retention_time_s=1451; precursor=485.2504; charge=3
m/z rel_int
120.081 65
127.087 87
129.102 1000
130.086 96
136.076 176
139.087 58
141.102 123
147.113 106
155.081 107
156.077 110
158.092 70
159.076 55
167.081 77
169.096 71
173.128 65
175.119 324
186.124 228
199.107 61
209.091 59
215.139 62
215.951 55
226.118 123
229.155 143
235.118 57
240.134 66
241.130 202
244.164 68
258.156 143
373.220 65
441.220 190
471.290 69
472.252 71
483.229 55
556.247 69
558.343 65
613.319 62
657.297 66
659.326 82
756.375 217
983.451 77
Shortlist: {"KAGLTPGATTDHER": 0.90}
Modified residues: none
Elemental formula: C60H100N20O22
Theoretical neutral mass: 1452.7321 Da
Bond coverage: 5 of 13
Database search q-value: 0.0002
Peak identities:
b3-18^2 120.081
y1-17 158.092
y1 175.119
internal PGA 226.118
b3-17 240.134
y3 441.220
b5 471.290
y9-18^2 483.229
y4 556.247
y5 657.297
y9 983.451

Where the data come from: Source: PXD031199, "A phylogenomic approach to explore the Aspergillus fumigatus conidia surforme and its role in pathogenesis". Trypsin shaving of 1e9 conidia for 5 min at 37 C, filtered, acidified, dried; nanoLC (C18, 90 min gradient) on Q Exactive HF, Top15 DDA, positive mode. Recorded for this sample: material: conidial surface peptides (trypsin shaving); medium: potato dextrose agar. The peptides result from digestion with trypsin. Instrument: Q Exactive HF.